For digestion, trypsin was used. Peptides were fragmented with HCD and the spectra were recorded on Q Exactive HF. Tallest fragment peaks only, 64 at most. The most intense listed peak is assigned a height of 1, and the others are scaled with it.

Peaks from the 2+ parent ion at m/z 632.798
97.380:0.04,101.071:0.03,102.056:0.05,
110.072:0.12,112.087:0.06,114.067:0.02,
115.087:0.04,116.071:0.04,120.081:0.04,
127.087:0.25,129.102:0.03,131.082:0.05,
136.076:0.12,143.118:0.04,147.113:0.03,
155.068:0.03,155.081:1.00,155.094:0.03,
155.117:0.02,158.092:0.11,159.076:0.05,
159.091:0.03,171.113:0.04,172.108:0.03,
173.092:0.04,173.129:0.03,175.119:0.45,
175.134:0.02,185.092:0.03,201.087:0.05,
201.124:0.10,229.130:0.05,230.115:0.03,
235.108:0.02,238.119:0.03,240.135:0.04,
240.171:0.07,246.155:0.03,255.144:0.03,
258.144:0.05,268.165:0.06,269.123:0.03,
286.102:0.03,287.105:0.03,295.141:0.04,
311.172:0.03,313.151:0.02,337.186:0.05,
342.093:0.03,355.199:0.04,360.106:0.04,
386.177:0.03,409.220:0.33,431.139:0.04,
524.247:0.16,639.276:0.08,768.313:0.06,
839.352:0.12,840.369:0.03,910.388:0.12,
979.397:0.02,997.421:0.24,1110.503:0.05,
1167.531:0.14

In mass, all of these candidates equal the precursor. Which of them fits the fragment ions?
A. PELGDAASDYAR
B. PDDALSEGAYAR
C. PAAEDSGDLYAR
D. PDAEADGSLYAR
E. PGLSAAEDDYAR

E fits best. Matched b and y fragment ions: 5 for A, 4 for B, 5 for C, 4 for D and 14 for E.

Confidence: very high, 99%
Ions assigned: 102.056 immonium E, 112.087 immonium R-17, 127.087 a2, 131.082 SA-28 internal, 136.076 immonium Y, 143.118 GL-28 internal, 155.081 b2, 158.092 y1-17, 159.076 SA internal, 171.113 GL internal, 173.092 AE-28 internal, 173.129 LS-28 internal, 175.119 y1, 201.087 AE internal, 201.124 LS internal, 229.130 y2-17, 230.115 SAA internal, 235.108 YA internal, 240.135 GLS-18 internal, 240.171 a3, 246.155 y2, 258.144 GLS internal, 268.165 b3, 337.186 b4-18, 342.093 EDD-18 internal, 355.199 b4, 360.106 EDD internal, 409.220 y3, 431.139 AEDD internal, 524.247 y4, 639.276 y5, 768.313 y6, 839.352 y7, 910.388 y8, 997.421 y9, 1110.503 y10, 1167.531 y11